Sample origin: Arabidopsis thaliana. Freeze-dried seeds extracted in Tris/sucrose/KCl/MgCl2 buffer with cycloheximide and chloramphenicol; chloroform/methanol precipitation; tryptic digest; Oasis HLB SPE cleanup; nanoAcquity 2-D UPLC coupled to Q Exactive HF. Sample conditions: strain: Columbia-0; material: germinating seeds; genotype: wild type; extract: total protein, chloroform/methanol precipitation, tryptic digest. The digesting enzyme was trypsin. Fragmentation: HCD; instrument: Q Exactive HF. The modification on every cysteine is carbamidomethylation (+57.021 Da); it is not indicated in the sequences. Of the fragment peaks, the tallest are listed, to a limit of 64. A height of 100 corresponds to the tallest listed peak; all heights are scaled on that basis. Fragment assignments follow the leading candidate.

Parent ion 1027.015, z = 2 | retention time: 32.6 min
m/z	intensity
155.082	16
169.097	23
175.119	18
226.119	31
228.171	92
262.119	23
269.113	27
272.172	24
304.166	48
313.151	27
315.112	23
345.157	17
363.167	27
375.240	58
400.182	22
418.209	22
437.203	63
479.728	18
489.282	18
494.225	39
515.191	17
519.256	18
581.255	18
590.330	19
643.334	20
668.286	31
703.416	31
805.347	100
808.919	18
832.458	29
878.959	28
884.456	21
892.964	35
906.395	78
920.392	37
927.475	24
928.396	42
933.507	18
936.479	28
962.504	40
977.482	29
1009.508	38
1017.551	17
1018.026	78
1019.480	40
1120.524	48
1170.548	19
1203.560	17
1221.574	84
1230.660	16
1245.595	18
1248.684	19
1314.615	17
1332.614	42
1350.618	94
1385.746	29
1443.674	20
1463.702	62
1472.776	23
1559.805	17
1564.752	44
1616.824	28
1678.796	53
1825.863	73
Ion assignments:
y(2) +SY: 269.113
y(4) +PA: 437.203
y(5) +G: 494.225
y(6) +S: 581.255
y(7) +S: 668.286
y(8) +H: 805.347
y(9) +T: 906.395
y(10) +L: 1019.480
y(11) +T: 1120.524
y(12) +T: 1221.574
y(13) +E: 1350.618
y(14) +L: 1463.702
y(15) +T: 1564.752
y(16) +N: 1678.796
y(17) +F: 1825.863
y(18)(2+) +K: 977.482
b(2) +VK: 228.171
b(3) +F: 375.240
b(4) +N: 489.282
b(5) +T: 590.330
b(6) +L: 703.416
b(7) +E: 832.458
b(8) +T: 933.507
b(11) +TLT: 1248.684
b(12) +H: 1385.746
b(13) +S: 1472.776
b(14) +S: 1559.805
b(15) +G: 1616.824
b(15)(2+): 808.919
b(17)(2+) +PA: 892.964
b(18)(2+) +S: 936.479
y(12)-H2O: 1203.560
y(13)-H2O: 1332.614
b(17)-NH3(2+): 884.456
b(18)-H2O(2+): 927.475
internal GP: 155.082
internal PA: 169.097
internal GPA: 226.119
internal FN: 262.119
internal SGPA: 313.151
internal FNT-H2O: 345.157
internal FNT: 363.167
Matches:
  VKFNTLETTLTHSSGPASY (99%)
PTMs: none | Molecular formula: C91H141N23O31 | Explained intensity: 73% | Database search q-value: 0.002